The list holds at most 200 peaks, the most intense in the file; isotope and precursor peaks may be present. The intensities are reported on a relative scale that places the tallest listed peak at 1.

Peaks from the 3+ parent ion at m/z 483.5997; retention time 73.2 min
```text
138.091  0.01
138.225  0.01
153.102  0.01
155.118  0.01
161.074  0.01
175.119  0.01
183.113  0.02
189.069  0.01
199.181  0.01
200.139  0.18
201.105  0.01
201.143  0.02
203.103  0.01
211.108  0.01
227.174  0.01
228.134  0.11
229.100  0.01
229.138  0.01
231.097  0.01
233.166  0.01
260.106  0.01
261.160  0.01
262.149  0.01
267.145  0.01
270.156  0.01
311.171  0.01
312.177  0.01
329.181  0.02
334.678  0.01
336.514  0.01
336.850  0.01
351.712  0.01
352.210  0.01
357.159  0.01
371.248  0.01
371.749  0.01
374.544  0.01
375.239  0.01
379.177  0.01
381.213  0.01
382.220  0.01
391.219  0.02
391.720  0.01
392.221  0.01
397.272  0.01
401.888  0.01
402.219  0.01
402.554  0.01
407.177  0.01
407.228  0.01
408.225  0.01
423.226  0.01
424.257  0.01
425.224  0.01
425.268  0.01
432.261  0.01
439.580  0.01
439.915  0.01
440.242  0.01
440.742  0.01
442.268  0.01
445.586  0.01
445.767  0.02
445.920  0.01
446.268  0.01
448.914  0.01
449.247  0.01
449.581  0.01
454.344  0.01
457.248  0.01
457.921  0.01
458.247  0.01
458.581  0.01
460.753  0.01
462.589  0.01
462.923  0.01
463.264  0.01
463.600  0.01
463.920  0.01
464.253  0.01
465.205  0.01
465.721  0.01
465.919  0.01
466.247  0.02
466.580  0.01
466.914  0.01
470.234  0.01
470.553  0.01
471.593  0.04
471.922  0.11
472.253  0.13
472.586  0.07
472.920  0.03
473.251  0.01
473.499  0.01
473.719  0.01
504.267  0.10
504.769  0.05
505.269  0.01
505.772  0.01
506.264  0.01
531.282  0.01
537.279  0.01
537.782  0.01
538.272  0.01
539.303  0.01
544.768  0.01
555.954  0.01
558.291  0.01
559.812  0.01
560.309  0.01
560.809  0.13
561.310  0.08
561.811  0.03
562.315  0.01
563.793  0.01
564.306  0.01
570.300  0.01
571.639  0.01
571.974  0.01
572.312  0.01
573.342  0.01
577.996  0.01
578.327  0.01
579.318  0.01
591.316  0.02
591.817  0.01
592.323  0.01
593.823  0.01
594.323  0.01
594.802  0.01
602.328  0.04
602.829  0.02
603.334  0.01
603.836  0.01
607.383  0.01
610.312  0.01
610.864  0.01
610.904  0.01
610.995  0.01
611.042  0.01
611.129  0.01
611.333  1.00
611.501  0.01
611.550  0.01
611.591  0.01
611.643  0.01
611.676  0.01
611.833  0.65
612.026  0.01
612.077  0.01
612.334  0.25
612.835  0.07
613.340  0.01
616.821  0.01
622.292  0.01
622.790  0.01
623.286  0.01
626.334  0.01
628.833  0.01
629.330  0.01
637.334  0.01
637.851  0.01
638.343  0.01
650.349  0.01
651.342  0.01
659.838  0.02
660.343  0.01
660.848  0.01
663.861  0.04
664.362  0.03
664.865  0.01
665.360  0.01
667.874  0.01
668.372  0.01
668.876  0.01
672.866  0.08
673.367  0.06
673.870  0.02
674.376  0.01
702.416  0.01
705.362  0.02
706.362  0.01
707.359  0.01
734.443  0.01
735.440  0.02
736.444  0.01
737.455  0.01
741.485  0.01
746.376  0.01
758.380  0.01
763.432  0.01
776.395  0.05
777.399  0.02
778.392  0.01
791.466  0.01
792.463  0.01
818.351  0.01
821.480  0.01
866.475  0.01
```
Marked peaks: 175.119 -> y(1), 539.303 -> y(4), 270.156 -> y(4)^2+, 334.678 -> y(5)^2+, 391.219 -> y(6)^2+, 504.267 -> y(8)^2+, 560.809 -> y(9)^2+, 611.333 -> y(10)^2+, 667.874 -> y(11)^2+, 445.586 -> y(11)^3+, 228.134 -> b(2), 329.181 -> b(3), 442.268 -> b(4), 602.328 -> y(10)-H2O^2+, 211.108 -> b(2)-NH3, 311.171 -> b(3)-H2O, 424.257 -> b(4)-H2O, 650.349 -> b(6)-H2O, 763.432 -> b(7)-H2O, 628.833 -> b(11)-H2O^2+, 200.139 -> a(2), 201.143 -> a(2) iso1, 229.138 -> b(2) iso1, 391.720 -> y(6)^2+ iso1, 392.221 -> y(6)^2+ iso2, 445.920 -> y(11)^3+ iso1, 504.769 -> y(8)^2+ iso1, 505.269 -> y(8)^2+ iso2, 505.772 -> y(8)^2+ iso3, 561.310 -> y(9)^2+ iso1, 561.811 -> y(9)^2+ iso2, 562.315 -> y(9)^2+ iso3, 602.829 -> y(10)-H2O^2+ iso1, 603.334 -> y(10)-H2O^2+ iso2, 603.836 -> y(10)-H2O^2+ iso3, 629.330 -> b(11)-H2O^2+ iso1, 668.372 -> y(11)^2+ iso1, 668.876 -> y(11)^2+ iso2
Top hit: NLTLPELENLHR (confidence 90%)
Molecular formula: C63H105N19O20 | Precursor mass error: -0.7 ppm | Backbone bonds with an ion: 8 of 11 | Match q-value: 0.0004 | Observed mass: 1447.777 Da | Order not shown by the fragments: P5-E6, N9-H11

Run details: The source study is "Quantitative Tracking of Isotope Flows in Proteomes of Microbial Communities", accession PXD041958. The study develops a proteomic stable isotope probing method that identifies and quantifies 15N incorporation into thousands of proteins from microbial community samples. It was validated with acid mine drainage biofilm standards of known 15N enrichment and then used to follow 15N flow from established into regrowing biofilms over time. These runs are repeat injections of one dynamic SIP sample at the first time point. The sample: organism: acid mine drainage microbial community; material: biofilm; time: time point 0; setting: laboratory bioreactor, 40 °C, aerobic. The digesting enzyme was trypsin. Instrument: LTQ Orbitrap Velos; fragmentation: CID.